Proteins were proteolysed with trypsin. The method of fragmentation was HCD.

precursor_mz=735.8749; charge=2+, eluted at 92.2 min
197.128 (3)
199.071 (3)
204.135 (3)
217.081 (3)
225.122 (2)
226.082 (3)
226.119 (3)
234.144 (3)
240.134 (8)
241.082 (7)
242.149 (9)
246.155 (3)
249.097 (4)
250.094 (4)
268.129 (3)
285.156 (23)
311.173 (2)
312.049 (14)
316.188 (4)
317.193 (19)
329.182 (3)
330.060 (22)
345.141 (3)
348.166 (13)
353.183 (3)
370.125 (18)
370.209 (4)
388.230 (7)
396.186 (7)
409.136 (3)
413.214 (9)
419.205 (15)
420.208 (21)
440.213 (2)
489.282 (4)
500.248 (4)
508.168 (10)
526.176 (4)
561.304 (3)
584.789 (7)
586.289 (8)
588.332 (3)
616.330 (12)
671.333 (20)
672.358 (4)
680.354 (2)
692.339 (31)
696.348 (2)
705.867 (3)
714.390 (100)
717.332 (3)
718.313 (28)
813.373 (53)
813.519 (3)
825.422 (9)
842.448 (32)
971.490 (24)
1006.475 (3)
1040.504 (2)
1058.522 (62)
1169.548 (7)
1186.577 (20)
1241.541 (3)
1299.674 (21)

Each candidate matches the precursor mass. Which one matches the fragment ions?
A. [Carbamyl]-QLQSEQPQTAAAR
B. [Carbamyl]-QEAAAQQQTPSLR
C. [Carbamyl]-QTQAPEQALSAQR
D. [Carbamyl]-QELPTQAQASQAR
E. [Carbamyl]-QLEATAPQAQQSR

Best fit: A
Totals of matched b and y ions: 13 for A, 1 for B, 1 for C, 2 for D and 4 for E.

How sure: 0.99
Interpreted peaks: 714.390: y7, 1058.522: y10, 842.448: y8, 971.490: y9, 285.156: b2, 1299.674: y12, 1186.577: y11, 317.193: y3, 242.149: internal-LQ, 413.214: b3, 825.422: y8-NH3, 396.186: b3-NH3, 388.230: y4, 1169.548: y11-NH3, 584.789: y11-H2O++, 500.248: b4, 489.282: y5, 246.155: y2, 268.129: b2-NH3, 226.119: internal-QP, 345.141: internal-QSE, 329.182: internal-LQS, 199.071: internal-SE-H2O, 217.081: internal-SE, 1040.504: y10-H2O, 311.173: internal-LQS-H2O